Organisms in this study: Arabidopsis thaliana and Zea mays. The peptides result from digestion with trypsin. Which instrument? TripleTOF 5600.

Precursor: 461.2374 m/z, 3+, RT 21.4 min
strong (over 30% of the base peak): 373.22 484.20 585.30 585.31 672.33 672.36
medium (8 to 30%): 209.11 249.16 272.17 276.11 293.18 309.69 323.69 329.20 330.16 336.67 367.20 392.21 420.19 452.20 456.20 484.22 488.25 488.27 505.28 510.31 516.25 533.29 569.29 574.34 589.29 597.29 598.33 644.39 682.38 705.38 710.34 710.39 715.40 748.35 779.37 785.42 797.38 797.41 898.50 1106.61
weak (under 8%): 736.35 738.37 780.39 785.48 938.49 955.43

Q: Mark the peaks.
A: y2 272.17; y3 373.22; y4 488.25; y5 585.30; y6 672.33; y6++ 336.67; y7 785.42; y8 898.50; y10 1106.61; b2 276.11; b4 484.20; b5 597.29; b7 797.38; b5-CH4SO 533.29; b7-H2O 779.37; b7-NH3 780.39; a4 456.20; a5 569.29

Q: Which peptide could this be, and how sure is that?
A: M(ox)QAHLISPDTPR - 0.99

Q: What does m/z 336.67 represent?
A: For m/z 336.67, the assignment is y6++: the last 6 residues (SPDTPR), charge 2+.